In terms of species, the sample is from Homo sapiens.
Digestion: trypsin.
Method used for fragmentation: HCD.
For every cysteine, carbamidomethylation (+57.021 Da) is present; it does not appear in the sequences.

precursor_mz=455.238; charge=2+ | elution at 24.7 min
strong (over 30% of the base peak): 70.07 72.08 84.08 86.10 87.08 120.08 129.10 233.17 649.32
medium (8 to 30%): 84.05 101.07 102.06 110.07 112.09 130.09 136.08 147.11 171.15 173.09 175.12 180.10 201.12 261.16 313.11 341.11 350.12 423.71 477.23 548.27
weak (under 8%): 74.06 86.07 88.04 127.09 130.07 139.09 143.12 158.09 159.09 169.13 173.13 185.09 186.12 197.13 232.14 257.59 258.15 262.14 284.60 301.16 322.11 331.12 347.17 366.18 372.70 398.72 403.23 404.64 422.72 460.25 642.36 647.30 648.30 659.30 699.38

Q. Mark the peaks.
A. {"y1+ +K": 147.11, "y2+ +D": 262.14, "y4+ +SQ": 477.23, "y5+ +A": 548.27, "y6+ +T": 649.32, "b2+ +FL": 261.16, "y1-H2O+": 129.10, "y1-NH3+": 130.09, "y7-H2O++": 372.70, "a2+": 233.17, "internal SQD": 331.12, "imm T": 74.06, "imm Q-NH3": 84.05, "imm K-NH3": 84.08, "imm L/I": 86.10, "imm D": 88.04, "imm Q": 101.07, "imm F": 120.08}

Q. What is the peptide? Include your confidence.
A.
#1 FLTASQDK - almost certain, 99%

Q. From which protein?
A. Mixed lineage kinase domain-like protein (MLKL, Q8NB16), residues 88 to 95.

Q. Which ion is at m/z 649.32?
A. For m/z 649.32, the assignment is y6+: the last 6 residues (TASQDK), charge 1+.

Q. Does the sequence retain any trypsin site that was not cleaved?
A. Zero missed sites.

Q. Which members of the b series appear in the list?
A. b2.